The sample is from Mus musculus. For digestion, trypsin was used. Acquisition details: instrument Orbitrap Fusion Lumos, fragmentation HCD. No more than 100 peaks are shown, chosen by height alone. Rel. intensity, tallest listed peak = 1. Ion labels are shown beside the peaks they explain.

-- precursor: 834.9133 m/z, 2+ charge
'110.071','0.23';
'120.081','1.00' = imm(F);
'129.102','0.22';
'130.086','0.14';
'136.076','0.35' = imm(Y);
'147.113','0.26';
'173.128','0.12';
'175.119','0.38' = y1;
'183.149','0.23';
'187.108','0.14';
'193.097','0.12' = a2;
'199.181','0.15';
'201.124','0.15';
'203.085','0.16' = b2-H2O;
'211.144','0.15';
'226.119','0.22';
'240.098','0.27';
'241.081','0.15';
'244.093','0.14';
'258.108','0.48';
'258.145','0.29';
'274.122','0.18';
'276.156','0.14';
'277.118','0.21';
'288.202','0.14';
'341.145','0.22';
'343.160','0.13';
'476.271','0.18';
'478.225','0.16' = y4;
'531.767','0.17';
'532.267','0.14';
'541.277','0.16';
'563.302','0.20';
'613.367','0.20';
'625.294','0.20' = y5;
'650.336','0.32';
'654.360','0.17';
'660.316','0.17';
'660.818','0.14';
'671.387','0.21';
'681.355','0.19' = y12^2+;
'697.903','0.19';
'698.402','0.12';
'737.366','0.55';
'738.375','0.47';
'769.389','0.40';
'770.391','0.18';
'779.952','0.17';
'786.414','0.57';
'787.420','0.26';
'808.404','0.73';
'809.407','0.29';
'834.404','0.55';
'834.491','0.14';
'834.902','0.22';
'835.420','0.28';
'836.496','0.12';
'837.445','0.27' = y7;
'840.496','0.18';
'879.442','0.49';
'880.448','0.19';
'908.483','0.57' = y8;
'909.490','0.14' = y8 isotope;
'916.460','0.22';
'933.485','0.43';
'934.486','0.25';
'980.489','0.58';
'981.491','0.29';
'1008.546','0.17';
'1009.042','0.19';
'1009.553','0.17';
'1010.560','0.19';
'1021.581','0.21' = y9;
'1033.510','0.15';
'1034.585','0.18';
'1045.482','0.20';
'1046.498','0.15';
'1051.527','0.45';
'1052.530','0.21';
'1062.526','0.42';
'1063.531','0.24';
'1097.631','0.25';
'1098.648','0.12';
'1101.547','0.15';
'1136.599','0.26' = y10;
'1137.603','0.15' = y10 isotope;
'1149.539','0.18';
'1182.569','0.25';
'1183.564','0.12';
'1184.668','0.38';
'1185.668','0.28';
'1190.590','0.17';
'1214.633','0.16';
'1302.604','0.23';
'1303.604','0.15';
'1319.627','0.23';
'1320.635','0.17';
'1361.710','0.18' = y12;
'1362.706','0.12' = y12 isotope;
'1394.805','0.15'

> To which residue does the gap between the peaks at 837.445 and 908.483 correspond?
A residue mass of 71.037, that of alanine (A), matches the observed gap of 71.038.

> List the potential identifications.
1) GYSPQDIAVLFSTDR, confident

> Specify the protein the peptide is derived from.
Schlafen family member 9 (Slfn9, B1ARD6), residues 804 to 818; it is shared, with other genes numbering 5.

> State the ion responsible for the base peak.
The peak at m/z 120.081 is assigned to imm(F), which represents the immonium ion of phenylalanine.